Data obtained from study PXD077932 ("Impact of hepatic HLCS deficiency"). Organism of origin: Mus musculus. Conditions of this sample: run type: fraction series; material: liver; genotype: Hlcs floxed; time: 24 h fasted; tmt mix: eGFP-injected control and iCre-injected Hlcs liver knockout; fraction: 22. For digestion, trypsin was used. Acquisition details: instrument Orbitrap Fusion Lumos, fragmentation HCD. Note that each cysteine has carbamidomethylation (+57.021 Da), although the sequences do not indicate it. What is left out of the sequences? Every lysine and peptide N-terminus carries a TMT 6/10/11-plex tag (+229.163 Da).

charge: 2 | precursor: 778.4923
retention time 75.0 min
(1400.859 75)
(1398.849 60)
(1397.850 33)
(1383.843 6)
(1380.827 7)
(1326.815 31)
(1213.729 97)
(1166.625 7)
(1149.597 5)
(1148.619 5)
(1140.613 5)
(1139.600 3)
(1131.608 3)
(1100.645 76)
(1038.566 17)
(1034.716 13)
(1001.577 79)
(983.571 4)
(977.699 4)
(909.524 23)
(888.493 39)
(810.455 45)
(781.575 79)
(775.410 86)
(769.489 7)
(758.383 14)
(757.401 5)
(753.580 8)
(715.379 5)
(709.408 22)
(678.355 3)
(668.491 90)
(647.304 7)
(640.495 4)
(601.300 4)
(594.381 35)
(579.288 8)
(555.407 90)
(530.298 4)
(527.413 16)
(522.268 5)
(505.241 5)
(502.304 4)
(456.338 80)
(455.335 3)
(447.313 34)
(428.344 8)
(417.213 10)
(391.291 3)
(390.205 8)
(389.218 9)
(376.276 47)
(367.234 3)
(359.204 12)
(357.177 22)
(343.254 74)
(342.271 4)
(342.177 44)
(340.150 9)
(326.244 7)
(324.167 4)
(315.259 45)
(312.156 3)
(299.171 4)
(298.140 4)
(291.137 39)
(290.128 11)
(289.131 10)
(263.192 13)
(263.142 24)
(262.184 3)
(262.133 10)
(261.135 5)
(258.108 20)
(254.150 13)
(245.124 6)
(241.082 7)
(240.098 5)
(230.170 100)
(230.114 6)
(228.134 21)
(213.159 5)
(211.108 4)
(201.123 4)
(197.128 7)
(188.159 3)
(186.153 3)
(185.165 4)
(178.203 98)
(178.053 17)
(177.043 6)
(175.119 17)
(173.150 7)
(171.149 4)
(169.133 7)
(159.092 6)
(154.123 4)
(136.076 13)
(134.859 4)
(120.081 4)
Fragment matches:
immonium Y: 136.076
int(PV-28): 169.133
y1: 175.119
int(LV-28): 185.165
int(PV): 197.128
int(LV): 213.159
intact tag: 230.170
y2-17: 245.124
int(PVG): 254.150
a1: 315.259
int(LVL): 326.244
y3-17: 342.177
b1: 343.254
y3: 359.204
int(LPVG): 367.234
int(PVGY): 417.213
a2: 428.344
b2: 456.338
y4-17: 505.241
y4: 522.268
a3: 527.413
b3: 555.407
y5: 579.288
int(PVGYPS): 601.300
a4: 640.495
b4: 668.491
y6: 678.355
a5: 753.580
y7-18: 757.401
y7-17: 758.383
p-18^2: 769.489
y7: 775.410
b5: 781.575
y8: 888.493
b7: 977.699
y9-18: 983.571
y9: 1001.577
b8: 1034.716
y10: 1100.645
y11: 1213.729
Sequence: LLVLLPVGYPSR (prob. 0.99)
Modifications: only the fixed ones
Molecular formula: C72[13C]4H127N16[15N]O17
Intensity explained: 57%
Bond coverage: 10 of 11
Protein's organism: Mus musculus
Precursor neutral mass: 1554.970 Da
Stretches of unproven order: P10-S11